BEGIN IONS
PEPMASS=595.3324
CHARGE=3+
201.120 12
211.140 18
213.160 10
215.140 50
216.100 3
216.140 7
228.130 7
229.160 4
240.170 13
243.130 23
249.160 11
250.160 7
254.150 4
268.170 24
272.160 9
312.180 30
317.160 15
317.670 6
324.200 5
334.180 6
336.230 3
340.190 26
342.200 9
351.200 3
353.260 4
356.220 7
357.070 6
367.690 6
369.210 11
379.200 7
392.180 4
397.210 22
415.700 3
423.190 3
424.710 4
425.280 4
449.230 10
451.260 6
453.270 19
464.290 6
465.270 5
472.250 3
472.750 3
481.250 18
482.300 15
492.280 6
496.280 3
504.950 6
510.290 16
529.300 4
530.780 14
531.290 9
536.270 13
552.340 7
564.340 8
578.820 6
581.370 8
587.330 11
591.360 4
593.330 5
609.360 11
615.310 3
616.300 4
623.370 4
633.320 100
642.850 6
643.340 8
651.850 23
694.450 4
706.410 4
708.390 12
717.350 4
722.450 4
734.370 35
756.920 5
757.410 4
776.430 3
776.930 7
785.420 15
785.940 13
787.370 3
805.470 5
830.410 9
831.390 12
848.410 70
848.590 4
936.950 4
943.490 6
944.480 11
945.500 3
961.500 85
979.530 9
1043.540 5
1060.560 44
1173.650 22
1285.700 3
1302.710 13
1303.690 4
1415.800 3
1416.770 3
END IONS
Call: TLGPLELVLNTPSHHR
Match confidence: almost certain
Competing matches: nothing close
Modifications: none | Elemental formula: C79H130N24O23 | Precursor error: +0.7 ppm | Bond coverage: 13 of 15 | Residues whose order the peaks leave open: T1-L2, H15-R16
Identified fragments:
213.160: LV internal
215.140: b2
216.100: NT internal
254.150: b3-H2O
272.160: b3
312.180: y2
317.160: y5++
340.190: PLE internal
342.200: ELV internal
351.200: b4-H2O
356.220: LEL internal
367.690: y6++
369.210: b4
397.210: GPLE internal
415.700: y7-H2O++
424.710: y7++
449.230: y3
453.270: PLEL internal
464.290: b5-H2O
472.250: y8-H2O++
472.750: y8-H2O++ isotope
481.250: y8++
482.300: b5
504.950: y13+++
530.780: y9++
536.270: y4
552.340: PLELV internal
578.820: y10-NH3++
587.330: y10++
593.330: b6-H2O
615.310: y5-H2O
616.300: y5-NH3
633.320: y5
642.850: y11-H2O++
643.340: y11-NH3++
651.850: y11++
706.410: b7-H2O
708.390: y12++
717.350: y6-NH3
734.370: y6
756.920: y13++
776.430: y14-H2O++
776.930: y14-NH3++
785.420: y14++
805.470: b8-H2O
830.410: y7-H2O
831.390: y7-NH3
848.410: y7
943.490: y8-H2O
944.480: y8-NH3
961.500: y8
1043.540: y9-NH3
1060.560: y9
1173.650: y10
1302.710: y11
1415.800: y12

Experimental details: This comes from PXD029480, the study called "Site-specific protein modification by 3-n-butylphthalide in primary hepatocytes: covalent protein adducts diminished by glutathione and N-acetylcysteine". Source species: Rattus norvegicus. Protease: trypsin. The instrument used was Q Exactive HF-X.